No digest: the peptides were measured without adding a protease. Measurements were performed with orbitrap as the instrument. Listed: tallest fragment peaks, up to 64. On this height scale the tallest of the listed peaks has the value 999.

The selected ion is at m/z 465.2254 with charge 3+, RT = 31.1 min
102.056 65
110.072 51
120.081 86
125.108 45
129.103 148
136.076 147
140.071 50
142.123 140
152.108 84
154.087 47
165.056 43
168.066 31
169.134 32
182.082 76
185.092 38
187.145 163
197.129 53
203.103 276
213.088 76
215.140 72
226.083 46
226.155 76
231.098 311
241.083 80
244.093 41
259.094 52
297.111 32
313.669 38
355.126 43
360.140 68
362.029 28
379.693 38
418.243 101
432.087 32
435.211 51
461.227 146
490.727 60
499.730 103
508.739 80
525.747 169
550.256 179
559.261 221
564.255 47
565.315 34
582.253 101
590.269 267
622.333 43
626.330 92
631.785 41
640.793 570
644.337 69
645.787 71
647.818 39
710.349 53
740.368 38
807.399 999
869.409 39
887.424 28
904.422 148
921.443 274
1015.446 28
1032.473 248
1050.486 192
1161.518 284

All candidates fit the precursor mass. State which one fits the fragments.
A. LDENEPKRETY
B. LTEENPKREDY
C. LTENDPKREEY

B, sequence LTEENPKREDY. Matched b and y ions per candidate: 2 for A, 12 for B and 6 for C.

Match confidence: 0.99
Peaks accounted for: imm(E) 102.056; imm(Y) 136.076; y1 182.082; a2 187.145; b2-H2O 197.129; int TE-CO 203.103; int TE-H2O 213.088; b2 215.140; int EN-H2O 226.083; int PK 226.155; int TE 231.098; int EE-H2O 241.083; int EN 244.093; int EE 259.094; y2 297.111; int TEE 360.140; y7 2+ 461.227; y8 2+ 525.747; y4 582.253; y9 2+ 590.269; int PKRED 626.330; y10-H2O 2+ 631.785; y10 2+ 640.793; y5 710.349; y6 807.399; y7-NH3 904.422; y7 921.443; y8-H2O 1032.473; y8 1050.486; y9-H2O 1161.518